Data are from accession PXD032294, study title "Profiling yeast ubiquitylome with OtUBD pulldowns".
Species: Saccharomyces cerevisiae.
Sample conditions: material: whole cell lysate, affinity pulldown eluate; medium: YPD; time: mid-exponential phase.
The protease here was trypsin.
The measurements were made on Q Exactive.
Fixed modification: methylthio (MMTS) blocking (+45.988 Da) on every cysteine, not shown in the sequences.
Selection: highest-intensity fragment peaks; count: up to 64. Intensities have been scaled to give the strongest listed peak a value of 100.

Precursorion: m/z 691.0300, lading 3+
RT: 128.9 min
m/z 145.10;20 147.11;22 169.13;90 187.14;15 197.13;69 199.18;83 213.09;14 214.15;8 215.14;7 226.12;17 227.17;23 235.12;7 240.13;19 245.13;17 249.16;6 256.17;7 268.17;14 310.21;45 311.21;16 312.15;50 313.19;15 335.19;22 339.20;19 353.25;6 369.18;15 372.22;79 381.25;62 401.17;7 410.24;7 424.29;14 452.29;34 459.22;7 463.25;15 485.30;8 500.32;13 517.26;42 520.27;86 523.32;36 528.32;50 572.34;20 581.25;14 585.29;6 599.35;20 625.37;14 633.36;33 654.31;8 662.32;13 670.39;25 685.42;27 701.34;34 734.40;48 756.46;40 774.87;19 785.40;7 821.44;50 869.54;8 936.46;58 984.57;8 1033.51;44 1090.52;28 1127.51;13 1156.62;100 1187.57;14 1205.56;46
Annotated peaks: {"y1": 147.11, "y3": 335.19, "y5": 463.25, "y6": 520.27, "y7": 633.36, "y8": 734.40, "y9": 821.44, "y10": 936.46, "y11": 1033.51, "y11++": 517.26, "y12": 1090.52, "y13": 1205.56, "y15++": 701.34, "y16++": 774.87, "b3": 240.13, "b4": 339.20, "b5": 452.29, "b6": 523.32, "b7": 670.39, "a4": 311.21, "a5": 424.29, "internal APV": 268.17, "internal PVL": 310.21, "internal PVD": 312.15, "internal PVDG": 369.18, "internal APVL": 381.25, "internal PN(deam)ST": 401.17, "internal FPVD": 459.22, "internal PVLAF": 528.32, "internal PVDGPN(deam)": 581.25, "internal PVLAFP": 625.37}
First choice: AAPVLAFPVDGPN(deam)STIGGASTK
ID confidence: 99%
Modified residues: deamidation on N13 | Calculated monoisotopic mass: 2070.0633 Da | Error: +2.3 ppm | Backbone bonds with an ion: 16 of 21 | Protein match: Protein PAL1 (PAL1, Q05518) | Residues: 270-291